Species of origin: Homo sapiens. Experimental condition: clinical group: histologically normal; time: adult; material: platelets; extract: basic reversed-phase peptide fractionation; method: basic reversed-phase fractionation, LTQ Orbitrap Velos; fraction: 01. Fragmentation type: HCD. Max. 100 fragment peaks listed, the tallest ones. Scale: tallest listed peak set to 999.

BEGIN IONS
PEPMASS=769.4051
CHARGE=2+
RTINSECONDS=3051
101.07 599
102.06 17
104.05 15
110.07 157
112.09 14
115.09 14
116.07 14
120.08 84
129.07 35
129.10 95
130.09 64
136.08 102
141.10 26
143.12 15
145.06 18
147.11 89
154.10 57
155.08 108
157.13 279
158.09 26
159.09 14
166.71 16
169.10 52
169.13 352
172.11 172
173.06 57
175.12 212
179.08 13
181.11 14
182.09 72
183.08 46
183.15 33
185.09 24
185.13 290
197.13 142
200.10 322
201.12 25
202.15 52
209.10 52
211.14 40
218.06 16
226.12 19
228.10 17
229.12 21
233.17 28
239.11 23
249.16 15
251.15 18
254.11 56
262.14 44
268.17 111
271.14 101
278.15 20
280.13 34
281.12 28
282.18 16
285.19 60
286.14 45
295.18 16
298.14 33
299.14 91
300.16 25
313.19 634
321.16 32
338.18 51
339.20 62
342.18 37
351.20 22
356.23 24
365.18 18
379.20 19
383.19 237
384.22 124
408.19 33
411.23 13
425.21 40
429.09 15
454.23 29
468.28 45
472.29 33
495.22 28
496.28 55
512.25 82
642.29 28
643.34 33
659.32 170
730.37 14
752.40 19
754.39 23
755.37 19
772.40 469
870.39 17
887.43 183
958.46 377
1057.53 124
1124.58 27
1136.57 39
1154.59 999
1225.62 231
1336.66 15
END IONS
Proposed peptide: LAQAPVADIFSSYR (99%)
Elemental formula: C70H108N18O21 | Calculated mass: 1536.7936 Da | Matched intensity: 79% | From protein: Integrin alpha-IIb (ITGA2B, P08514) | Position in protein: 226-239 | Protein's organism: Homo sapiens | Stretches of unproven order: L1-A2
Assigned peaks: imm Q = 101.07 | imm R-NH3 = 112.09 | imm F = 120.08 | imm Y = 136.08 | internal AP-CO = 141.10 | a2 = 157.13 | y1-NH3 = 158.09 | internal AP = 169.10 | internal PV-CO = 169.13 | internal AQ-CO = 172.11 | y1 = 175.12 | b2 = 185.13 | internal PV = 197.13 | internal AQ = 200.10 | internal DI-CO = 201.12 | internal DI = 229.12 | internal APV = 268.17 | internal AQA = 271.14 | a3 = 285.19 | internal VAD = 286.14 | b3-H2O = 295.18 | internal ADI = 300.16 | b3 = 313.19 | y2-NH3 = 321.16 | y2 = 338.18 | internal APVA = 339.20 | a4 = 356.23 | internal PVAD = 383.19 | b4 = 384.22 | y3-NH3 = 408.19 | y3 = 425.21 | y4-NH3 = 495.22 | internal PVADI = 496.28 | y4 = 512.25 | y5-NH3 = 642.29 | internal PVADIF = 643.34 | y5 = 659.32 | y6-H2O = 754.39 | y6-NH3 = 755.37 | y6 = 772.40 | y7-NH3 = 870.39 | y7 = 887.43 | y8 = 958.46 | y9 = 1057.53 | y10-H2O = 1136.57 | y10 = 1154.59 | y11 = 1225.62 | y12-NH3 = 1336.66